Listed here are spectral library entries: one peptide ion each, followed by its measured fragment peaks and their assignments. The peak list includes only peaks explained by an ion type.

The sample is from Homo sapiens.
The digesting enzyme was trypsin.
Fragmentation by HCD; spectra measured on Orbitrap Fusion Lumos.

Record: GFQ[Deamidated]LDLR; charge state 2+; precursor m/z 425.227
120.0808 35 F immonium
158.0926 1 y1-NH3
175.1191 10 y1
177.1022 100 a2
205.0973 21 b2
249.1235 3 FQ[Deamidated]-CO internal
271.1767 3 y2-NH3
277.1186 2 FQ[Deamidated] internal
288.2032 68 y2
334.1401 4 b3
358.1612 1 Q[Deamidated]LD internal
386.2038 1 y3-NH3
403.2302 18 y3
416.2219 2 precursor-H2O(2+)
516.3141 29 y4
627.3460 11 y5-H2O
645.3564 71 y5
Estimated confidence: very high

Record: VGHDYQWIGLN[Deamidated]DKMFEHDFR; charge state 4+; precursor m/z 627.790
159.0918 46 W immonium
171.1128 7 IG internal
175.1190 13 y1
322.1879 71 y2
409.1851 9 b4
435.1835 9 b7-NH3(2+)
437.2151 8 y3
443.6964 15 b7(2+)
555.2641 16 y8(2+)
572.2471 8 b5
574.2739 16 y4
612.7776 33 y9(2+)
661.7832 6 y10-NH3(2+)
670.2914 53 y10(2+)
700.3058 60 b6
703.3098 8 y5
726.8339 12 y11(2+)
746.3390 9 y12-H2O(2+)
755.3443 100 y12(2+)
811.8863 17 y13(2+)
850.3848 35 y6
858.3903 10 a7
869.3619 7 b7-NH3
886.3849 69 b7
981.4258 33 y7
1056.4922 11 b9
1109.5195 9 y8
1339.5742 10 y10
Estimated confidence: very high

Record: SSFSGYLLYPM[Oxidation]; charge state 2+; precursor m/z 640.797
120.0807 10 F immonium
136.0756 4 Y immonium
147.0764 1 a2
166.0532 9 y1
175.0711 1 b2
199.1076 7 y2-CH4SO
207.1128 1 SF-CO internal
233.1284 1 YP-CO internal
235.1074 2 SF internal
245.0952 1 y2-H2O
261.1232 1 YP internal
263.1058 100 y2
304.1290 5 b3-H2O
308.1236 2 SGY internal
322.1395 1 b3
334.1761 2 GYL internal
362.1709 1 y3-CH4SO
390.2382 1 YLL internal
409.1717 1 b4
421.2080 3 SGYL internal
426.1688 19 y3
448.1823 1 b5-H2O
539.2515 1 y4
601.2610 1 a6
611.2443 3 b6-H2O
629.2559 2 b6
652.3344 3 y5
714.3427 1 a7
724.3281 4 b7-H2O
742.3394 2 b7
827.4231 1 a8
837.4119 3 b8-H2O
855.4233 2 b8
1000.4768 1 b9-H2O
Estimated confidence: very high

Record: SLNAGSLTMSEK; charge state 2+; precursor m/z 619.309
129.1024 20 y1-H2O
147.1128 18 y1
173.1286 100 a2
201.1235 33 b2
315.1665 14 b3
494.2271 23 y4
595.2775 24 y5
708.3605 14 y6
726.3854 26 b8-H2O
795.3845 18 y7
852.4119 69 y8
923.4509 46 y9
1037.4926 55 y10
Estimated confidence: very high